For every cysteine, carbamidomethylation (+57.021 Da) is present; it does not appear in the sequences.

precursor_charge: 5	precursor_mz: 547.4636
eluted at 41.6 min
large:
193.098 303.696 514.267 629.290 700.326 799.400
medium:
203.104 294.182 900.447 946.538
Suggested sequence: TTDSAGKEIKPEMDSDKTVAN[+0.9840]GYFK, probability 90%
Chemical formula: C117H185N29O44S
Monoisotopic mass: 2732.2851 Da
Bonds covered: 7 of 24
Protein: Zinc ABC transporter substrate-binding protein AdcA (IGS65_001820, A0AAX1K462)
Protein positions: 309-333
Neutral mass: 2732.282 Da
Order taken from the database: D3-K17, G22-Y23, F24-K25
Assignments: 294.182 [y(2)], 514.267 [y(4)], 629.290 [y(5)], 700.326 [y(6)], 799.400 [y(7)], 900.447 [y(8)], 203.104 [b(2)]

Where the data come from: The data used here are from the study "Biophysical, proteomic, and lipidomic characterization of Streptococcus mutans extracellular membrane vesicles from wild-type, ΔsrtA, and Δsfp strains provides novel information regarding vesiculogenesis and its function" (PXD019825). Sample species: Streptococcus mutans serotype C. Experimental condition: material: cytoplasmic membrane; medium: Terleckyj defined medium; genotype: srtA deletion. The protease here was trypsin. Instrument = Q Exactive HF.